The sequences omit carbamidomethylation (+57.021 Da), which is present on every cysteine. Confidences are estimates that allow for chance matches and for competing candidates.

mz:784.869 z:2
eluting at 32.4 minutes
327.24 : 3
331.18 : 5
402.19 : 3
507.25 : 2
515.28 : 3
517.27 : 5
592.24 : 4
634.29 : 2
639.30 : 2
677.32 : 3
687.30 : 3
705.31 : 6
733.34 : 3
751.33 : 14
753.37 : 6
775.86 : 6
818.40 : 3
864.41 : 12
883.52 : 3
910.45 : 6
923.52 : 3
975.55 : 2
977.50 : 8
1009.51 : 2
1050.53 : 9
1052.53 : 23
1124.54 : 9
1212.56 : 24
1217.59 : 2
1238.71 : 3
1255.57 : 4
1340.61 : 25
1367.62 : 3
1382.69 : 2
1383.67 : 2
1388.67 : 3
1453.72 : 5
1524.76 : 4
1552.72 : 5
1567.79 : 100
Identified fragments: 507.25 (y_4) | 751.33 (y_6) | 864.41 (y_7) | 977.50 (y_8) | 1124.54 (y_9) | 1340.61 (y_11) | 1453.72 (y_12) | 592.24 (b_5) | 705.31 (b_6) | 818.40 (b_7) | 687.30 (b_6-H2O) | 677.32 (a_6) | 775.86 (parent-H2O^2)
Interpretation: DISEM[Oxidation]LLDECLSK - 99%
PTMs: oxidation on M5; Molecular formula: C64H109N15O26S2; Theoretical neutral mass: 1567.7110 Da; Backbone bonds with an ion: 7 of 12; Observed mass: 1567.723 Da; Order not shown by the fragments: S3-E4, D8-E9, C10-K13

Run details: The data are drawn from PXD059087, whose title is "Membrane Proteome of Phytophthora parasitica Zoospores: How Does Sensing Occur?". Derived from Phytophthora nicotianae. Experimental condition: material: zoospore flagella membrane fraction; time: zoospore stage; medium: V8 liquid medium, then 2% water agar for 7 days, zoospores released in water; extract: membrane-enriched (Mem-PER), SDS-PAGE gel band in-gel tryptic digest. Enzyme: trypsin. The data come from timsTOF Pro.